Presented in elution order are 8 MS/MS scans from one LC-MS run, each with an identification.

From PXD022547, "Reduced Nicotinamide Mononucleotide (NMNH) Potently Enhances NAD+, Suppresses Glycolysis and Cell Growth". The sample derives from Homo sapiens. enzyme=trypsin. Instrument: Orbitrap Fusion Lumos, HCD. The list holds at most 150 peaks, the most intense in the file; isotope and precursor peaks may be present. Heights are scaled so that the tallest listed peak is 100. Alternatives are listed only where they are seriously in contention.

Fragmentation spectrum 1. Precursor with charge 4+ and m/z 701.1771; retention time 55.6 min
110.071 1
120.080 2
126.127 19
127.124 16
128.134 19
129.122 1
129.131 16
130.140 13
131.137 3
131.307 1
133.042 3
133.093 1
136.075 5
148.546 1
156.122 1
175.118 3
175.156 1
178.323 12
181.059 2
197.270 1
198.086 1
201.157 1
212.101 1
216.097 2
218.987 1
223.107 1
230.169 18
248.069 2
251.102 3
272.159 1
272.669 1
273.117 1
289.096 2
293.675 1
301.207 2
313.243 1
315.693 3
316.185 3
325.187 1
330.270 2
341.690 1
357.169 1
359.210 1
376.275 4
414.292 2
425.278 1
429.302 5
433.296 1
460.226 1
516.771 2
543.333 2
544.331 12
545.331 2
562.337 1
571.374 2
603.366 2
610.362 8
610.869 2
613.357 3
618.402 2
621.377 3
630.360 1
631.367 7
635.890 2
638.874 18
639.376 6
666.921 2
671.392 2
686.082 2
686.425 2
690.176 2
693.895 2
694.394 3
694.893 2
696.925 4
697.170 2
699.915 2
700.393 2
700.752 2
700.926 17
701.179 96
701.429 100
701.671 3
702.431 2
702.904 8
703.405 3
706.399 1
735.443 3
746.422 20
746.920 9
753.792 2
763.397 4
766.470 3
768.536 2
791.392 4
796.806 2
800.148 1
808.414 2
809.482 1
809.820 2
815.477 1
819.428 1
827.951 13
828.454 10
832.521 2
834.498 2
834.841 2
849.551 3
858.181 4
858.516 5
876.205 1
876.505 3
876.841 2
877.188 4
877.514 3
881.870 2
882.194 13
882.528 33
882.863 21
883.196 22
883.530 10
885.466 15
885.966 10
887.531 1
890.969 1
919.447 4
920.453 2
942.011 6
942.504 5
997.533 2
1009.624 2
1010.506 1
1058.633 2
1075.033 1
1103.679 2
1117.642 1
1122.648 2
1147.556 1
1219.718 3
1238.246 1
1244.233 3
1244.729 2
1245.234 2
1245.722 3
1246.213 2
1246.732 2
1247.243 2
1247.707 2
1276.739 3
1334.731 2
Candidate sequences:
- [TMT6plex]-AIEQLK[TMT6plex]EQAATGK[TMT6plex]QLEK[TMT6plex]	good, 90%
Neutral mass: 2800.679 Da
Fragment matches:
parent(4+) isotope 701.429
parent(4+) 701.179
tag reporter 128.134
tag reporter 126.127
whole tag 230.169
tag reporter 127.124
tag reporter 129.131
tag reporter 130.140
parent-17(4+) 696.925
y1 376.275
tag reporter 131.137
b9(2+) 735.443
y10(2+) 766.470
b1 301.207
parent-17(4+) isotope 697.170
b3 543.333
b16(3+) isotope 809.820
y14(3+) 753.792
b7(2+) 635.890
y3 618.402
b6(2+) 571.374
b13(3+) 686.082
b4 671.392
y8(2+) 666.921
b2 414.292
y12(2+) 1009.624
y15(3+) 796.806
y16(3+) 834.498
b16(3+) 809.482

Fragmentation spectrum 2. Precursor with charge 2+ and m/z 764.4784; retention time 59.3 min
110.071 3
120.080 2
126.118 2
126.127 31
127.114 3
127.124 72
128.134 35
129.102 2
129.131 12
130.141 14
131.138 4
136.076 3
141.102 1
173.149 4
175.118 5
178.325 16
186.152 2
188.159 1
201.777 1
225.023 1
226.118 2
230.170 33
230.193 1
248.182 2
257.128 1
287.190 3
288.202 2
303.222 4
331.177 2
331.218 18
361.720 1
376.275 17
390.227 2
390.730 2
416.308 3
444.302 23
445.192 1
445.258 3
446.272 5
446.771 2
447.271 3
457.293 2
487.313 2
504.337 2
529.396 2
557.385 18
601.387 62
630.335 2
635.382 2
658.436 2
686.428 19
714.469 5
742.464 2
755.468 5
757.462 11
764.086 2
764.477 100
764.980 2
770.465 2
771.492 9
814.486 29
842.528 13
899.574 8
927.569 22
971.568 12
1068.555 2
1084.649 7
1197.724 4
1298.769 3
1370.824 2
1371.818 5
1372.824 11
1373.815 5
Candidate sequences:
- [TMT6plex]-TLIEAGLPQK[TMT6plex]	firm, 99%
Neutral mass: 1526.942 Da
Fragment matches:
parent(2+) 764.477
tag reporter 127.124
y3 601.387
tag reporter 128.134
whole tag 230.170
tag reporter 126.127
b6 814.486
b2 444.302
b7 927.569
b4 686.428
b3 557.385
b1 331.218
y1 376.275
tag reporter 130.141
y6 842.528
tag reporter 129.131
y7 971.568
b5 757.462
y5 771.492
a7 899.574
y8 1084.649
y4 714.469
parent-18(2+) 755.468
a1 303.222
tag reporter 131.138
a2 416.308
a3 529.396
y2 504.337
a4 658.436
parent(2+) isotope 764.980
tag reporter 126.118
int(PQ) 226.118

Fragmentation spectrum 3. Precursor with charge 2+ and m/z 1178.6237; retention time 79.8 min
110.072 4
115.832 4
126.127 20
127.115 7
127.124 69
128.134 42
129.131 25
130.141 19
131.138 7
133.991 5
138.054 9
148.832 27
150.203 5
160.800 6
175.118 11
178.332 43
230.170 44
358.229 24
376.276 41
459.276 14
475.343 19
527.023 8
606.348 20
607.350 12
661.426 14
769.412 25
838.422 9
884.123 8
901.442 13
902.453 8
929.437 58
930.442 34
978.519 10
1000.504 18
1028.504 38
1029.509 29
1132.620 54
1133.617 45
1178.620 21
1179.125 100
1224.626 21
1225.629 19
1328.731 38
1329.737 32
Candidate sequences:
- [TMT6plex]-QTFYC[Carbamidomethyl]VPVPGESTWVK[TMT6plex]	firm, 99%
Neutral mass: 2355.233 Da
Fragment matches:
tag reporter 127.124
b5 929.437
y8 1132.620
y8 isotope 1133.617
whole tag 230.170
tag reporter 128.134
y1 376.276
b6 1028.504
y10 1328.731
b5 isotope 930.442
y10 isotope 1329.737
b6 isotope 1029.509
tag reporter 129.131
b4 769.412
b1 358.229
parent(2+) 1178.620
b8 1224.626
b3 606.348
tag reporter 126.127
b8 isotope 1225.629
tag reporter 130.141
y2 475.343
y3 661.426
b2 459.276
a5 901.442
b3 isotope 607.350
a5 isotope 902.453
tag reporter 131.138

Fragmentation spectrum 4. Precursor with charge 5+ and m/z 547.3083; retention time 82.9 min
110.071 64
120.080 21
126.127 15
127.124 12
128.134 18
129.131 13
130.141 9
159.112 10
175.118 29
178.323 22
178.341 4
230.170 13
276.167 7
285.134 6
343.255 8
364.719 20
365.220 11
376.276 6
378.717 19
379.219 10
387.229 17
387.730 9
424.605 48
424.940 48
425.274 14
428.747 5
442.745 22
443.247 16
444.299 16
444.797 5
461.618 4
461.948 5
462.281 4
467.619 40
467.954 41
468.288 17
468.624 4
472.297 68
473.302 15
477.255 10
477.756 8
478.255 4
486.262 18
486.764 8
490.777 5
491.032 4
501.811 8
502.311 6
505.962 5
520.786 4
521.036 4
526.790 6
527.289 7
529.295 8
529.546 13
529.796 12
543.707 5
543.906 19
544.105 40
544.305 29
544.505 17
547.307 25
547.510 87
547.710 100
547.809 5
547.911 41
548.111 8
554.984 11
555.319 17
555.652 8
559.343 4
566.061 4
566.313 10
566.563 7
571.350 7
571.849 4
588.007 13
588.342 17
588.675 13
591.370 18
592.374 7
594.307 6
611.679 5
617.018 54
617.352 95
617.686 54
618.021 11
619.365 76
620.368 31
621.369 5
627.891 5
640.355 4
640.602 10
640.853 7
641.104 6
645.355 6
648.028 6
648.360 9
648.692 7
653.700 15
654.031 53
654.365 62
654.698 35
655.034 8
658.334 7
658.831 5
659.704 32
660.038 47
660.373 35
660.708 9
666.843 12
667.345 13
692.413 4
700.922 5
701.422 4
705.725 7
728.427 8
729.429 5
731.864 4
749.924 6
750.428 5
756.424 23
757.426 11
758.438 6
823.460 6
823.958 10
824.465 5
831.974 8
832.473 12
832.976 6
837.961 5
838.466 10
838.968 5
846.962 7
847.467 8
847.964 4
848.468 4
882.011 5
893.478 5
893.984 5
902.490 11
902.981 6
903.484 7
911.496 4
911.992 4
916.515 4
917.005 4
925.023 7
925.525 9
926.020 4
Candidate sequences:
- [TMT6plex]-LEFHQSVFDELRDK[TMT6plex]LLER	firm, 99%
Neutral mass: 2731.505 Da
Fragment matches:
y13(3+) isotope 617.352
b3 619.365
b2 472.297
imm(H) 110.071
y13(3+) 617.018
y13(3+) 2nd isotope 617.686
y8(3+) isotope 424.940
y8(3+) 424.605
y14(3+) isotope 660.038
y9(3+) isotope 467.954
parent-17(5+) isotope 544.105
y9(3+) 467.619
y14(3+) 2nd isotope 660.373
y14(3+) 659.704
b3 isotope 620.368
parent-17(5+) 2nd isotope 544.305
y1 175.118
parent(5+) 547.307
b4 756.424
b5(2+) 442.745
imm(F) 120.080
parent-17(5+) 543.906
b4(2+) 378.717
b6(2+) 486.262
a3 591.370
tag reporter 128.134
y9(3+) 2nd isotope 468.288
y11(3+) isotope 555.319
parent-17(5+) 3rd isotope 544.505
y12(3+) isotope 588.342
b5(2+) isotope 443.247
y5(2+) 444.299
b2 isotope 473.302
tag reporter 126.127
y8(3+) 2nd isotope 425.274
whole tag 230.170
y12(3+) 2nd isotope 588.675
y12(3+) 588.007
tag reporter 129.131
b9(2+) isotope 667.345
b9(2+) 666.843
y11(2+) isotope 832.473
tag reporter 127.124
y11(3+) 554.984
b4 isotope 757.426
y13(3+) 3rd isotope 618.021
b4(2+) isotope 379.219
y11-17(2+) isotope 823.958
b6-18(2+) 477.255
tag reporter 130.141
y14(3+) 3rd isotope 660.708
y13(2+) isotope 925.525
b1 343.255
y6(2+) 501.811
b6(2+) isotope 486.764
a4 728.427
y11(2+) 831.974
b6-18(2+) isotope 477.756
y11(3+) 2nd isotope 555.652
b7-18(2+) isotope 527.289
a3 isotope 592.374
y13(2+) 925.023
y7-17(2+) 571.350
b9-17(2+) 658.334
y6(2+) isotope 502.311
y11-17(2+) 823.460
int(FH) 285.134
y10-17(2+) 749.924
y11(2+) 2nd isotope 832.976
b7-18(2+) 526.790
y10(3+) 505.962
y8-17(2+) 627.891
b3 2nd isotope 621.369
y9(2+) 700.922
y10-17(2+) isotope 750.428
b9-17(2+) isotope 658.831
parent-18(5+) 543.707
a4 isotope 729.429
y11-17(2+) 2nd isotope 824.465
y5(2+) isotope 444.797
y9(2+) isotope 701.422
y13(2+) 2nd isotope 926.020
y7-17(2+) isotope 571.849
y13-17(2+) 916.515
y9(3+) 3rd isotope 468.624
y9-17(2+) 692.413
b6-18(2+) 2nd isotope 478.255

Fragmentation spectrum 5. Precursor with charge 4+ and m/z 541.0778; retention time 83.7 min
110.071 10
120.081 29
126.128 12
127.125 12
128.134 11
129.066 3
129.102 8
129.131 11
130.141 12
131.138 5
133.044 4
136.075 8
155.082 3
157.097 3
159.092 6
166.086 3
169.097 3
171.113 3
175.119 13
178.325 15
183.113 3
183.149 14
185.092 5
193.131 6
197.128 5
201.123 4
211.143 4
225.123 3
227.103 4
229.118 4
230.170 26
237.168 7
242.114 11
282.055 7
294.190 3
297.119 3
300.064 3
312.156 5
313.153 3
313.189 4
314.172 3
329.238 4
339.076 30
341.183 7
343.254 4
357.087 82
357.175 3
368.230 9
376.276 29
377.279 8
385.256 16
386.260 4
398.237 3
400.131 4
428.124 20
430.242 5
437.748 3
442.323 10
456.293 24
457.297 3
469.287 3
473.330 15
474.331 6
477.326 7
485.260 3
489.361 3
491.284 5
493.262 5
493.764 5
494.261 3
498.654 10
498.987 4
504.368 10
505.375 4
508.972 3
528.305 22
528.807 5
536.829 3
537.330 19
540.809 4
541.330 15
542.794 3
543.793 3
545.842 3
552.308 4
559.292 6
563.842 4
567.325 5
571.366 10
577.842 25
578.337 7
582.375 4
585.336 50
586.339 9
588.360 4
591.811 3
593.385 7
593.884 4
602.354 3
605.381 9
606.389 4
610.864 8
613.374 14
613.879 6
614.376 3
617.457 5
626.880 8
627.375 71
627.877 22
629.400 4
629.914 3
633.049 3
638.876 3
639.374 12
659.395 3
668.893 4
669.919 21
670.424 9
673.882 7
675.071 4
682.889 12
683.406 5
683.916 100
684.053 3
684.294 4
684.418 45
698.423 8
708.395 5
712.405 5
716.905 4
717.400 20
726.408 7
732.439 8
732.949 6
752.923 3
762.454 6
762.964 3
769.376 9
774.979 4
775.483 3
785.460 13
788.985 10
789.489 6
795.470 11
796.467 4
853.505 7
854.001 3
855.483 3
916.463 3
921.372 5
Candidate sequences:
- [TMT6plex]-LLDVDNRVVLPIEAPIR	firm, 99%
Neutral mass: 2160.282 Da
Fragment matches:
b10(2+) 683.916
b9(2+) 627.375
y5 585.336
b10(2+) isotope 684.418
whole tag 230.170
b8(2+) 577.842
y4 456.293
b7(2+) 528.305
b9(2+) isotope 627.877
y3 385.256
b5 785.460
y1 175.119
tag reporter 130.141
tag reporter 126.128
tag reporter 127.125
tag reporter 129.131
y7 795.470
tag reporter 128.134
b3 571.366
b12(2+) 788.985
y5 isotope 586.339
y3-17 368.230
y6 698.423
b11(2+) 732.439
b13(2+) 853.505
y3(2+) 193.131
b12(2+) isotope 789.489
y5-18 567.325
tag reporter 131.138
b7(2+) isotope 528.807
y3 isotope 386.260
b1 343.254
y7 isotope 796.467
b13(2+) isotope 854.001
y7(2+) 398.237
int(IEA) 314.172
int(NRVV) 469.287
y4 isotope 457.297

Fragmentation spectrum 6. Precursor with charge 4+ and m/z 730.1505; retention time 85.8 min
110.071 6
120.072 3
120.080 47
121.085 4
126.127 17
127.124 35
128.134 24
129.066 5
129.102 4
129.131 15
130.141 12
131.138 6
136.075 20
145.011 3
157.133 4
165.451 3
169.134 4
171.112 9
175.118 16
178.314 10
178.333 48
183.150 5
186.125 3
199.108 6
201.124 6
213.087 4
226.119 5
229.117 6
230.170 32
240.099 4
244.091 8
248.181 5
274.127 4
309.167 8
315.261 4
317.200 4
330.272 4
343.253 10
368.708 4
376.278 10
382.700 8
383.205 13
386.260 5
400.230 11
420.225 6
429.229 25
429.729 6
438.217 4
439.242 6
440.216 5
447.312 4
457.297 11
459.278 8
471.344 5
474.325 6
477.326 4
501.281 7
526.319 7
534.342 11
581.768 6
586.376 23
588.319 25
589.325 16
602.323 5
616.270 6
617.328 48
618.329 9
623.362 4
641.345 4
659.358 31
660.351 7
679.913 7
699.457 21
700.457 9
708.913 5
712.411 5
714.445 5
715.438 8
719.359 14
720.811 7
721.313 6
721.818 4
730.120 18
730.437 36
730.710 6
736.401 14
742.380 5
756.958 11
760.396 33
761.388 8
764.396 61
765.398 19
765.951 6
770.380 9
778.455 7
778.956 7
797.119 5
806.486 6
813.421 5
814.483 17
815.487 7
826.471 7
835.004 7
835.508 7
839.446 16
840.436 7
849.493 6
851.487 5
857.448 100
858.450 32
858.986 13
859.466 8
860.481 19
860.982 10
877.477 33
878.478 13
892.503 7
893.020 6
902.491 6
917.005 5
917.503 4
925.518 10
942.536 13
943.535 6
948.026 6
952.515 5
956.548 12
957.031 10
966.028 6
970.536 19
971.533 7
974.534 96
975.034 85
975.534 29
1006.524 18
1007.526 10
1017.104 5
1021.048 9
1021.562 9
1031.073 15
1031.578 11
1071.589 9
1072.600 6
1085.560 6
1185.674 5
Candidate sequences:
- [TMT6plex]-LNC[Carbamidomethyl]FLEQDLK[TMT6plex]LDIPTGTTPQR	firm, 99%
Neutral mass: 2916.573 Da
Fragment matches:
y8 857.448
b12(2+) 974.534
b12(2+) isotope 975.034
b4 764.396
b3 617.328
imm(F) 120.080
tag reporter 127.124
y7 760.396
b5 877.477
whole tag 230.170
y8 isotope 858.450
y6 659.358
b12(2+) 2nd isotope 975.534
y8(2+) 429.229
tag reporter 128.134
int(DLK[TMT6plex]) 586.376
int(DLK[TMT6plex]L) 699.457
y9 970.536
b10(2+) 860.481
b4 isotope 765.398
b6 1006.524
tag reporter 126.127
y1 175.118
y8-18 839.446
tag reporter 129.131
b13(2+) 1031.073
a4 736.401
y3-17 383.205
b5 isotope 878.478
y15(2+) 956.548
tag reporter 130.141
b13(2+) isotope 1031.578
y3 400.230
b2 457.297
b10(2+) isotope 860.982
b6 isotope 1007.526
b1 343.253
y16(2+) 1021.048
int(PT-28) 171.112
b3 isotope 618.329
int(DLK[TMT6plex]L) isotope 700.457
int(QD) 244.091
b5-18 859.466
y8-17 840.436
y12(2+) 778.455
y14(2+) 892.503
y13-17(2+) 826.471
y13(2+) 835.004
y12(2+) isotope 778.956
y13(2+) isotope 835.508
y4 501.281
y9 isotope 971.533
int(DL-28) 201.124
y15-17(2+) 948.026
int(DL) 229.117
y8(2+) isotope 429.729
tag reporter 131.138
int(PT) 199.108
b12-17(2+) 966.028
y10 1085.560
y8-18(2+) 420.225
b11(2+) 917.005
y9-18 952.515
y5 602.323
b10-18(2+) 851.487
y7-18 742.380
int(PQ) 226.119
b11(2+) isotope 917.503
imm(F) isotope 121.085
y6-18 641.345
a1 315.261

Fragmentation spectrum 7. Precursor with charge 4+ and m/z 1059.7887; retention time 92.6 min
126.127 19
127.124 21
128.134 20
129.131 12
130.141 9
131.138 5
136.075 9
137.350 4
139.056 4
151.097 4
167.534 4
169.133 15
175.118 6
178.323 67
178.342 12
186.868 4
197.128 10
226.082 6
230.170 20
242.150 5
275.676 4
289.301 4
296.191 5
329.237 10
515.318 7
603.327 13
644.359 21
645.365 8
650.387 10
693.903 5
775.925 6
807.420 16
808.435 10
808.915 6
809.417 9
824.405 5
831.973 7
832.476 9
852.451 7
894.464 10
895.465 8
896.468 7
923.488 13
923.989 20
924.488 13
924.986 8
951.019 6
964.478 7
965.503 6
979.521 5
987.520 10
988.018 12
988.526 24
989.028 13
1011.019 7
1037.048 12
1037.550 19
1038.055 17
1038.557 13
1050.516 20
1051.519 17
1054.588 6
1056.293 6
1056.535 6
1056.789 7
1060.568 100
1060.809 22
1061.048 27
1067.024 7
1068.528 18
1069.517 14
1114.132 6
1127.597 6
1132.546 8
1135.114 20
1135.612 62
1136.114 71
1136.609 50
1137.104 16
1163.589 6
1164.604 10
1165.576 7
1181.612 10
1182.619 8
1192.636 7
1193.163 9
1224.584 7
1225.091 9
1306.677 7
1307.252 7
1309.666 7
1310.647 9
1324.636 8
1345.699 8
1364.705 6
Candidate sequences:
- [TMT6plex]-VWEYSSSIQNSDNDLPVVQGSSSFSLK[TMT6plex]GYPSLMR	good, 90%
Neutral mass: 4235.126 Da
Fragment matches:
y16(2+) 2nd isotope 988.526
tag reporter 127.124
b3 644.359
tag reporter 128.134
b7-18 1050.516
y15(2+) isotope 923.989
y19(2+) 1135.114
whole tag 230.170
tag reporter 126.127
y17(2+) isotope 1037.550
b7 1068.528
y17(2+) 2nd isotope 1038.055
b7-18 isotope 1051.519
b4 807.420
y5 603.327
y15(2+) 2nd isotope 924.488
y17(2+) 3rd isotope 1038.557
y16(2+) 3rd isotope 989.028
y15(2+) 923.488
y16(2+) isotope 988.018
tag reporter 129.131
y17(2+) 1037.048
b5 894.464
y16(2+) 987.520
b8 1181.612
b1 329.237
tag reporter 130.141
imm(Y) 136.075
b5 isotope 895.465
b3 isotope 645.365
b8 isotope 1182.619
y15(2+) 3rd isotope 924.986
b9 1309.666
b2 515.318
b5 2nd isotope 896.468
y1 175.118
b8-18 1163.589
tag reporter 131.138

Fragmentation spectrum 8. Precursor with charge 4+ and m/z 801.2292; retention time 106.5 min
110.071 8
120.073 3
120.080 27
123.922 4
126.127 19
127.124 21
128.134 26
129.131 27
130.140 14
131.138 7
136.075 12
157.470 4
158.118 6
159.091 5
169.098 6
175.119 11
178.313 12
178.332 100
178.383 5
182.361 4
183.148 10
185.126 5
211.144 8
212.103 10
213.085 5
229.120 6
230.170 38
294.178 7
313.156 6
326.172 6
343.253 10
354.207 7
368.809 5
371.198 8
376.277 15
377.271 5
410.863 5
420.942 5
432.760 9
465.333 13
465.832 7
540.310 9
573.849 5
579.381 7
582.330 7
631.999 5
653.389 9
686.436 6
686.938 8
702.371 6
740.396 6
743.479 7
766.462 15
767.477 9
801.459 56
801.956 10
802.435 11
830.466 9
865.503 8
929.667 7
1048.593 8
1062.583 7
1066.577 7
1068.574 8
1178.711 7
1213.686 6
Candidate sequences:
- [TMT6plex]-YFILPDSLPLDTLLVDVEPK[TMT6plex]VK[TMT6plex]	good, 90%
Neutral mass: 3200.888 Da
Fragment matches:
whole tag 230.170
imm(F) 120.080
tag reporter 129.131
tag reporter 128.134
tag reporter 127.124
tag reporter 126.127
b4 766.462
y1 376.277
tag reporter 130.140
y4(2+) 465.333
imm(Y) 136.075
b3 653.389
b2 540.310
y8(2+) isotope 686.938
y4 929.667
tag reporter 131.138
y6(2+) 579.381
y4(2+) isotope 465.832
y8(2+) 686.436
int(LPD) 326.172